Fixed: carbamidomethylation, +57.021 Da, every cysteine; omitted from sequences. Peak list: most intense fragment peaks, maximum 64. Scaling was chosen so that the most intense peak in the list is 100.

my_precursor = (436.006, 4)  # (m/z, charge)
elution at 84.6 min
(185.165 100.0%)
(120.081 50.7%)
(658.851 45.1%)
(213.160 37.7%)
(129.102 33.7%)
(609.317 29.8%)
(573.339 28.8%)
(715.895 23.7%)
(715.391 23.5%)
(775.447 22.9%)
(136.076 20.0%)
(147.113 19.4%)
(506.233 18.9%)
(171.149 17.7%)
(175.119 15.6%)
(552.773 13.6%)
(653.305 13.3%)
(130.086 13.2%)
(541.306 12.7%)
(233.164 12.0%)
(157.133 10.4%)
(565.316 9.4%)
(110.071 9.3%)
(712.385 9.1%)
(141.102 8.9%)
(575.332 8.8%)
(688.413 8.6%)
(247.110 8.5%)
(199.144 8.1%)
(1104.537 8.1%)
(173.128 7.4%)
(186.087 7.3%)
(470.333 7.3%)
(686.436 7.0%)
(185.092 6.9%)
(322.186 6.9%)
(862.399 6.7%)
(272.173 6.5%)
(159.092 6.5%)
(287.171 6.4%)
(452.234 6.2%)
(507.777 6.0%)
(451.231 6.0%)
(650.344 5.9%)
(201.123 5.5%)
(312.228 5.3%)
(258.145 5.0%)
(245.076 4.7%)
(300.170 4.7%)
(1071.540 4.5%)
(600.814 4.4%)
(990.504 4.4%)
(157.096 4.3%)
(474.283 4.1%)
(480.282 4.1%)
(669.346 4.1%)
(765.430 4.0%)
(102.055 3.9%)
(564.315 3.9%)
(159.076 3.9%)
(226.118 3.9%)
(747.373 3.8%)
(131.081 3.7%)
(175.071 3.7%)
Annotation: 147.113 y1 +K, 747.373 y5, 862.399 y6 +D, 990.504 y7 +K, 1104.537 y8 +N, 552.773 y8++, 609.317 y9++ +L, 658.851 y10++ +V, 715.391 y11++ +I, 213.160 b2 +LV, 312.228 b3 +V, 129.102 y1-H2O, 130.086 y1-NH3, 258.145 y2-H2O, 650.344 y10-NH3++, 185.165 a2, 171.149 int. VV-CO, 199.144 int. VV, 102.055 immonium E, 159.092 immonium W, 715.895 y11++ iso1
Call: LVVIVLNKDREWEK (confidence 99%)
Chemical formula: C80H133N21O22; Theoretical neutral mass: 1739.9934 Da; Intensity explained: 51%; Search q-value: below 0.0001; Species: Mus musculus

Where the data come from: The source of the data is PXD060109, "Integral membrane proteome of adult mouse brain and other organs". Organism of origin: Mus musculus. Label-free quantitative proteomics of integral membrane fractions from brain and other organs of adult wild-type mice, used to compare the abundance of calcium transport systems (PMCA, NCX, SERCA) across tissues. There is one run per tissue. The sample: genotype: wild type; material: forebrain; extract: integral membrane fraction (carbonate-extracted); time: adult. Peptides were produced with trypsin as the protease.